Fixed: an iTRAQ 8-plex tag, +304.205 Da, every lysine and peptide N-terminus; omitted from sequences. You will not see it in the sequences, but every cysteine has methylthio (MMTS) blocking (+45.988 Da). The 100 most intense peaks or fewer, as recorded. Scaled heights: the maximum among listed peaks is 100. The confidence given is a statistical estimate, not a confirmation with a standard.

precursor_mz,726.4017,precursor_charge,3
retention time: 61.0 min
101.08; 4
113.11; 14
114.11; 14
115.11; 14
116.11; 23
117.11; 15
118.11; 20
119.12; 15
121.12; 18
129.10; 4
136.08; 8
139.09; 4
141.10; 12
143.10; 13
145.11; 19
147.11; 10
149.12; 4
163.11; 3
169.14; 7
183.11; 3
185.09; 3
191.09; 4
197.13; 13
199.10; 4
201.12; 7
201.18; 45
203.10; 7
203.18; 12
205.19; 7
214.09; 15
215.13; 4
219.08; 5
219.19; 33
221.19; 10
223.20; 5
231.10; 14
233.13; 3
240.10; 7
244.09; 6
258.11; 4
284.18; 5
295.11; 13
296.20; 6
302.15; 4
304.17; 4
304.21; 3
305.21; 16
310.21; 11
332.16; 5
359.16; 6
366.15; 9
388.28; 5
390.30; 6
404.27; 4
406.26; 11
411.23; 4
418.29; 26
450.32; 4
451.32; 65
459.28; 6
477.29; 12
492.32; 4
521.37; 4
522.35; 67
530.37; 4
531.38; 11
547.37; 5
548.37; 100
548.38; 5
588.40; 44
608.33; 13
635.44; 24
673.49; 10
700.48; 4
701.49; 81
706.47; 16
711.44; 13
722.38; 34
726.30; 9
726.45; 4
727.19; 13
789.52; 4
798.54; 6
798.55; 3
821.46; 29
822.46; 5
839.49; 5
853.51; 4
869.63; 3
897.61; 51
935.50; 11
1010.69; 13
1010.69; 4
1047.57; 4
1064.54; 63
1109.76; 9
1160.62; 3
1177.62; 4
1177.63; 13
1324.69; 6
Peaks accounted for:
| m/z | ion |
|---|---|
| 451.32 | y1+ |
| 522.35 | y2+ |
| 635.44 | y3+ |
| 706.47 | y4+ |
| 853.51 | y5+ |
| 406.26 | b1+ |
| 477.29 | b2+ |
| 608.33 | b3+ |
| 722.38 | b4+ |
| 821.46 | b5+ |
| 935.50 | b6+ |
| 1064.54 | b7+ |
| 1177.62 | b8+ |
| 1324.69 | b9+ |
| 459.28 | b2-H2O+ |
| 332.16 | int M[Oxidation]AI |
| 366.15 | int FM[Oxidation]A |
| 113.11 | reporter |
| 114.11 | reporter |
| 115.11 | reporter |
| 116.11 | reporter |
| 117.11 | reporter |
| 118.11 | reporter |
| 119.12 | reporter |
| 121.12 | reporter |
| 822.46 | b5+ iso1 |
Shortlist:
* TAMNVNEIFM[Oxidation]AIAK, 99%
Chemical formula: C82[13C]14H161N23[15N]2O27S2
Precursor mass error: -0.6 ppm
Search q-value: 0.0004
Protein: Ras-related protein Rab-5C (RAB5C, P51148)
Taxon: Homo sapiens
Measured neutral mass: 2176.183 Da
Order taken from the database: none

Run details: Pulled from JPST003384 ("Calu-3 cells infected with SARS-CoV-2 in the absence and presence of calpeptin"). Species sampled: Homo sapiens. Sample conditions: strain: Calu-3; material: cells. Proteolytic enzyme: trypsin. The mass spectrometer used for acquisition was TripleTOF 5600.